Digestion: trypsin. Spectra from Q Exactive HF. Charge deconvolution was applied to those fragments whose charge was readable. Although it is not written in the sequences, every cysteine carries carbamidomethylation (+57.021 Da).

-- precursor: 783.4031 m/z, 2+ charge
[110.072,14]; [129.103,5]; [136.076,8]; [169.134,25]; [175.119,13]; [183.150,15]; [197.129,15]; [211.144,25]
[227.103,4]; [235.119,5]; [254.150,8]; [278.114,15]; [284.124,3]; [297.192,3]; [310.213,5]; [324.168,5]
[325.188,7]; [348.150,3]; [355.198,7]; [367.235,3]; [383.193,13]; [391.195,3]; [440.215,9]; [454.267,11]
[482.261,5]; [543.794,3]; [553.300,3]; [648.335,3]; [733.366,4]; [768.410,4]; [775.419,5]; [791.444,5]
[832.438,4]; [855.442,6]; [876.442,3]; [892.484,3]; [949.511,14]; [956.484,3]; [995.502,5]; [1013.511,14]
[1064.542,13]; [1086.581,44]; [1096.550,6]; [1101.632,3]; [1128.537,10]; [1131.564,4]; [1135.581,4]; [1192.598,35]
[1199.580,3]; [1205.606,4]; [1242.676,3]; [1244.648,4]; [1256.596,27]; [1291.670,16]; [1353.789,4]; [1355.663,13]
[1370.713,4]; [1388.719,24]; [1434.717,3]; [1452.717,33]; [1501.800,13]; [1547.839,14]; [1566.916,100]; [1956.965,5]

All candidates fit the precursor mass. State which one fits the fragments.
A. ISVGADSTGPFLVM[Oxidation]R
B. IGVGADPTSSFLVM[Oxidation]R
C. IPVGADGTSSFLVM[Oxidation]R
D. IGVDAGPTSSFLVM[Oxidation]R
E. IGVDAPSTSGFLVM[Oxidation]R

IPVGADGTSSFLVM[Oxidation]R, choice C. For the b and y ions, the match counts are 3 for A, 6 for B, 15 for C, 6 for D and 5 for E.

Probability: 0.99
Ions assigned:
1192.598,y12-CH4SO
1452.717,y14
1256.596,y12
211.144,b2
1388.719,y14-CH4SO
1291.670,y13-CH4SO
183.150,a2
949.511,y9-CH4SO
1013.511,y9
1355.663,y13
175.119,y1
1064.542,y10-CH4SO
1128.537,y10
440.215,PVGAD internal
254.150,PVG internal
325.188,PVGA internal
855.442,y7
791.444,y7-CH4SO
310.213,b3
995.502,y9-H2O
1135.581,y11-CH4SO
1244.648,b13
768.410,y6
553.300,b6
367.235,b4
1434.717,y14-H2O
1199.580,y11
956.484,y8